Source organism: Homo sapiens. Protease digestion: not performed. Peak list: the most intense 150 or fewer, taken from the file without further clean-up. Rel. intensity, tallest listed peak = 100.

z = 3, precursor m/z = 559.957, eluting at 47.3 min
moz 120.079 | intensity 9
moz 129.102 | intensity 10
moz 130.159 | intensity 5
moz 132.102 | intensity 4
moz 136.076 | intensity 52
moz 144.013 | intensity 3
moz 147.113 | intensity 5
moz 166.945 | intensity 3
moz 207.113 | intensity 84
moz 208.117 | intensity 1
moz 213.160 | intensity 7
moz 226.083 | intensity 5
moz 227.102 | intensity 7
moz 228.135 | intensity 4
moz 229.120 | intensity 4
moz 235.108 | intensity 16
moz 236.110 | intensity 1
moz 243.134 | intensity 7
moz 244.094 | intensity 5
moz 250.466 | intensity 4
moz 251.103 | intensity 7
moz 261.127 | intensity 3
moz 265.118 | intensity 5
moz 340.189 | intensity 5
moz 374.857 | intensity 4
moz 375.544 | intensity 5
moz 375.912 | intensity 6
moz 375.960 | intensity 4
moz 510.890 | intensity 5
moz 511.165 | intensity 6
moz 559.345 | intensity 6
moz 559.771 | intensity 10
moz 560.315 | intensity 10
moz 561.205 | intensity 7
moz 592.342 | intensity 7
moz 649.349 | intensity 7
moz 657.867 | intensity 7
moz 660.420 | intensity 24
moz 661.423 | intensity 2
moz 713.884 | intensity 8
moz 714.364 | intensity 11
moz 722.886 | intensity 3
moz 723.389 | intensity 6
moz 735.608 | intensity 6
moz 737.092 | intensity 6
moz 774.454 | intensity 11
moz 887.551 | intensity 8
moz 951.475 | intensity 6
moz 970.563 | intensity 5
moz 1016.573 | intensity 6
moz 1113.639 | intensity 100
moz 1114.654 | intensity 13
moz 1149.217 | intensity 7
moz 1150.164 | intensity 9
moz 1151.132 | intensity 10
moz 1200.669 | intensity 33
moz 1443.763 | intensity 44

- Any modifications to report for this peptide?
  Nope.

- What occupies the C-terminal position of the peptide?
  The residue is lysine (K).

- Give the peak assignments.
  y1 147.113
y5 660.420
y6 774.454
y7 887.551
y8 1016.573
y9 1113.639
y10 1200.669
y11++ 657.867
y12 1443.763
b2 235.108
y1-H2O 129.102
y11-NH3++ 649.349
y12-NH3++ 713.884
a2 207.113
EN-H2O internal 226.083
PE internal 227.102
LN internal 228.135
EL internal 243.134
EN internal 244.094
PEL internal 340.189
Imm-F 120.079
Imm-Y 136.076
a2 isotope 208.117
b2 isotope 236.110
y5 isotope 661.423

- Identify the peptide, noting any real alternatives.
  * AYENSPELNPRLFK | 99%

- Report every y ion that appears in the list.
  y1, y5, y6, y7, y8, y9, y10, y11 and y12.